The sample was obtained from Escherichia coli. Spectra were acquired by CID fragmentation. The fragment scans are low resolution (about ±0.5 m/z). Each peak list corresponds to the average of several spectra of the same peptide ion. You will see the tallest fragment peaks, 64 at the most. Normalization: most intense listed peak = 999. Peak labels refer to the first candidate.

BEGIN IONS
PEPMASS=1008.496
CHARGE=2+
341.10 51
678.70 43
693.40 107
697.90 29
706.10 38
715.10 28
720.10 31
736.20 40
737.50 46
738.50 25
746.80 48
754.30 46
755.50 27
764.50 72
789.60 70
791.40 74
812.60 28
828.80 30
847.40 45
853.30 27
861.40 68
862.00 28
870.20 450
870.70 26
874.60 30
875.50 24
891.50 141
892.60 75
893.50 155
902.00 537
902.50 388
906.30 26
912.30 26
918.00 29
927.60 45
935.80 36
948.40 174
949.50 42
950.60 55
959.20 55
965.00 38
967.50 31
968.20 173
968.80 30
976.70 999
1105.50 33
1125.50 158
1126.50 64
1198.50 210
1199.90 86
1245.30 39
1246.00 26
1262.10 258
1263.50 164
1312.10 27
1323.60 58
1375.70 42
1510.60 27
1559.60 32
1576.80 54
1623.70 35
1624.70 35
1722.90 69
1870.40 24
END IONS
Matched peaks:
693.40 → y6
737.50 → b7-NH3
738.50 → b7-NH3 isotope
754.30 → b7
764.50 → y7
874.60 → b8-NH3
891.50 → b8
892.60 → b8 isotope
893.50 → y8-H2O
902.00 → y16^2
959.20 → y17^2
1105.50 → b10
1125.50 → y10
1126.50 → y10 isotope
1323.60 → b12
1375.70 → y12
1576.80 → y14
1623.70 → b15
1624.70 → b15 isotope
1722.90 → b16
ID: VNPENSIHLTM[+15.9949]AGNEVFK
Reliability: 0.99
Next best: none
Mods: oxidation on M11
Formula: C87H138N24O29S
Calculated mass: 2014.9782 Da
Explained intensity: 30%
Backbone bonds with an ion: 11 of 17
Protein: Beta-ketoacyl-[acyl-carrier-protein] synthase III (fabH, P0A6R0)
Protein's organism: Escherichia coli
Order not fixed by the main ion series: P3-E4, N5-S6, L9-T10, G13-E15, F17-K18